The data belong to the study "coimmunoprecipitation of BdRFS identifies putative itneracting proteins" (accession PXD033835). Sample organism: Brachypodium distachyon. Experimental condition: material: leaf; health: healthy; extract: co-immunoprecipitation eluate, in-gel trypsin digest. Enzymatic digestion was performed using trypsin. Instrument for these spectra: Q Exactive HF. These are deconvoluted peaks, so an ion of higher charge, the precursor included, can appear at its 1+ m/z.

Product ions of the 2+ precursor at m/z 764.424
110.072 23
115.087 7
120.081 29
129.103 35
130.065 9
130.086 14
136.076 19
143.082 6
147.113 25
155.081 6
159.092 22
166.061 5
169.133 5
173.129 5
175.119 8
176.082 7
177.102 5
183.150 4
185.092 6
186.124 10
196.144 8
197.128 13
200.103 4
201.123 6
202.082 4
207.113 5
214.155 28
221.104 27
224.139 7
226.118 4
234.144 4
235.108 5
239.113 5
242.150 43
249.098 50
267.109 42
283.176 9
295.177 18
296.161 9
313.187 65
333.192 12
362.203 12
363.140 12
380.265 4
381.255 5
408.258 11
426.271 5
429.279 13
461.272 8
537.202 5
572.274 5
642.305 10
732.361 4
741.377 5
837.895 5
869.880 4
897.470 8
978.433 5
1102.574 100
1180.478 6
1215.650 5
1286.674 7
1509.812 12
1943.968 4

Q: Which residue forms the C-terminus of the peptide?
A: K (lysine).

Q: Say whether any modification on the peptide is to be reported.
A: No.

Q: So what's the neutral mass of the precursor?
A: 1526.833 Da; that is (m/z − 1.00728) times 2.

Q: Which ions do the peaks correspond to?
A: y1-18 at 129.103 | y1-17 at 130.086 | y1 at 147.113 | a2 at 214.155 | b2-18 at 224.139 | y2 at 234.144 | b2 at 242.150 | b3-18 at 295.177 | b3-17 at 296.161 | b3 at 313.187 | y4 at 362.203 | b4-18 at 408.258 | b4 at 426.271 | y5 at 461.272 | internal-PDTTQV at 642.305 | y11 at 1102.574 | y12 at 1215.650

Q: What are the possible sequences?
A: QLALPDTTQVVGASK [very high]

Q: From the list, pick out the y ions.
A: y1, y2, y4, y5, y11 and y12.